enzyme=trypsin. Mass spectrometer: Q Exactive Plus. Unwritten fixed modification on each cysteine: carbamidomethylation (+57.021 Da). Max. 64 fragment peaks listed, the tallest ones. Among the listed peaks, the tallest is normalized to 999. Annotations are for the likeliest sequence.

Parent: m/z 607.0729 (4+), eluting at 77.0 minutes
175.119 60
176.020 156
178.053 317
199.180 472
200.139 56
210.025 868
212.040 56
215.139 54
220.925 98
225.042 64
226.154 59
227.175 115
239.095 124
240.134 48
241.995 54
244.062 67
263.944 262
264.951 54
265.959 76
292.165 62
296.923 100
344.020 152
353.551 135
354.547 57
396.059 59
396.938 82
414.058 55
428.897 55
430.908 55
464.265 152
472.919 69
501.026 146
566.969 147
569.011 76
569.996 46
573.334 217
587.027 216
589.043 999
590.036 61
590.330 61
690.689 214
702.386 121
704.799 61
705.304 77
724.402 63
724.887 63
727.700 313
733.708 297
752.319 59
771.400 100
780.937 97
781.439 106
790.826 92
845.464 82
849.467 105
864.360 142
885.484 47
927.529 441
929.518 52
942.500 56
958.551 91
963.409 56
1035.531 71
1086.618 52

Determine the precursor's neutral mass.
2424.262 Da; that is (m/z − 1.00728) times 4.

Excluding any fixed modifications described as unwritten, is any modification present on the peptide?
No, none.

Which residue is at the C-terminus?
R, arginine.

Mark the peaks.
y(1) = 175.119, y(5) = 573.334, y(6) = 702.386, y(8) = 927.529, y(8)++ = 464.265, y(12)++ = 724.402, y(13)++ = 780.937, y(14)++ = 849.467, y(15)+++ = 590.330, y(16)++ = 942.500, y(18)++ = 1035.531, y(18)+++ = 690.689, y(19)+++ = 733.708, y(20)+++ = 771.400, b(2) = 227.175, a(2) = 199.180, y(13)++ iso1 = 781.439

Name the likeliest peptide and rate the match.
* LLEGEDAHLTQYKPKEPVTTR - 0.99

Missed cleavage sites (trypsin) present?
Missed cleavage count: 1; located after K15.

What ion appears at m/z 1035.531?
The annotation at m/z 1035.531 is y(18)++, which stands for the last 18 residues (GEDAHLTQYKPKEPVTTR), charge 2+.

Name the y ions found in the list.
y1, y5, y6, y8, y12, y13, y14, y15, y16, y18, y19 and y20.